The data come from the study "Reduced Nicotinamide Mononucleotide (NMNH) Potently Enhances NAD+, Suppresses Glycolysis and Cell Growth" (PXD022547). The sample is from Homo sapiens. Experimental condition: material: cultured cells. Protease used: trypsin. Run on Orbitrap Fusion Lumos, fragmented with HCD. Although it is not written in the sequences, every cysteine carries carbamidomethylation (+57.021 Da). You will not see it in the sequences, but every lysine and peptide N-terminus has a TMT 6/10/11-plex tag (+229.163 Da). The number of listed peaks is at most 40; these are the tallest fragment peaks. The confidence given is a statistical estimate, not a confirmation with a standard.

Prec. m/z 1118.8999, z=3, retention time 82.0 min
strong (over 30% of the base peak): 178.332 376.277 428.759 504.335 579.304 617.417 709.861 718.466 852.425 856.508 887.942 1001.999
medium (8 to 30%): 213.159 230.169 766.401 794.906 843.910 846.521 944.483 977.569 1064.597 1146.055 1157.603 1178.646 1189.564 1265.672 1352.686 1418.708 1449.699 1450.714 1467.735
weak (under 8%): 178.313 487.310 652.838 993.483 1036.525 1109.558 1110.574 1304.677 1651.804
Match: RLLEDGEDFNLGDALDSSNSMQTIQK (very high)
Explained intensity: 88%
Bond coverage: 19 of 25
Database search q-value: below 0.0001
Protein's organism: Homo sapiens
Precursor neutral mass: 3353.678 Da
Stretches of unproven order: R1-D5, G6-D8
Identified fragments: 852.425 (b13(2+)); 579.304 (b8(2+)); 709.861 (b10(2+)); 504.335 (y2); 376.277 (y1); 1001.999 (b16(2+)); 856.508 (b5); 718.466 (y4); 887.942 (b14(2+)); 428.759 (b5(2+)); 617.417 (y3); 846.521 (y5); 1157.603 (b8); 230.169 (whole tag); 843.910 (b13-NH3(2+)); 977.569 (y6); 1178.646 (y8); 1064.597 (y7); 1450.714 (y11-NH3); 1418.708 (b10); 1352.686 (y10); 766.401 (b11(2+)); 1146.055 (b19(2+)); 794.906 (b12(2+)); 944.483 (b15(2+)); 1189.564 (b20(2+)); 1467.735 (y11); 1265.672 (y9); 487.310 (y2-NH3); 652.838 (b9(2+)); 1304.677 (b9); 993.483 (b16-NH3(2+))